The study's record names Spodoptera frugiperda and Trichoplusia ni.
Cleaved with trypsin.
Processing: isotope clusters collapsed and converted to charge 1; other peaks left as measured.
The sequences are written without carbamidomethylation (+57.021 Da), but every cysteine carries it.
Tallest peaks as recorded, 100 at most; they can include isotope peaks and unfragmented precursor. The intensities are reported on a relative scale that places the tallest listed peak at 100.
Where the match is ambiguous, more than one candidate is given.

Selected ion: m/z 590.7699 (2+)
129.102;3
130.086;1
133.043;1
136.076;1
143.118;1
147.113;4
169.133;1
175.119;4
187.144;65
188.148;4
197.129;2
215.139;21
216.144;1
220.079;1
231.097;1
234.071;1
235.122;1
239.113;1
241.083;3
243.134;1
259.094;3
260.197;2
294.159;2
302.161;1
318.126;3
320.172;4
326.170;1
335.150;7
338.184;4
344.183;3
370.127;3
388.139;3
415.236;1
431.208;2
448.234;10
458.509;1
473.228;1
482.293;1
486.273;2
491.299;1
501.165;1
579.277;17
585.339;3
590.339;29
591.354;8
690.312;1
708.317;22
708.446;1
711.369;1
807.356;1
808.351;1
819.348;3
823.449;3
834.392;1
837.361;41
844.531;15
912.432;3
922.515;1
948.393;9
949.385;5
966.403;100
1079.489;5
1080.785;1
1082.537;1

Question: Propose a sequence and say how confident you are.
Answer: TLEEEMLCR
Conf.: 99%
Not ruled out: none in contention

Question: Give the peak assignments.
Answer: [(133.043, "immonium C(cam)"), (175.119, "y_1"), (187.144, "a_2"), (188.148, "a_2 M+1"), (197.129, "b_2-18"), (215.139, "b_2"), (216.144, "b_2 M+1"), (231.097, "int EE-28"), (241.083, "int EE-18"), (243.134, "int LE"), (259.094, "int EE"), (318.126, "y_2-17"), (326.170, "b_3-18"), (335.150, "y_2"), (344.183, "b_3"), (370.127, "int EEE-18"), (388.139, "int EEE"), (431.208, "y_3-17"), (448.234, "y_3"), (473.228, "b_4"), (579.277, "y_4"), (690.312, "y_5-18"), (708.317, "y_5"), (819.348, "y_6-18"), (837.361, "y_6"), (948.393, "y_7-18"), (949.385, "y_7-17"), (966.403, "y_7"), (1079.489, "y_8")]

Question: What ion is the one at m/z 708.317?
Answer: The ion y_5 gives the peak at m/z 708.317; it corresponds to the last 5 residues (EMLCR), charge 1+.

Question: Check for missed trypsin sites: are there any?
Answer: Zero.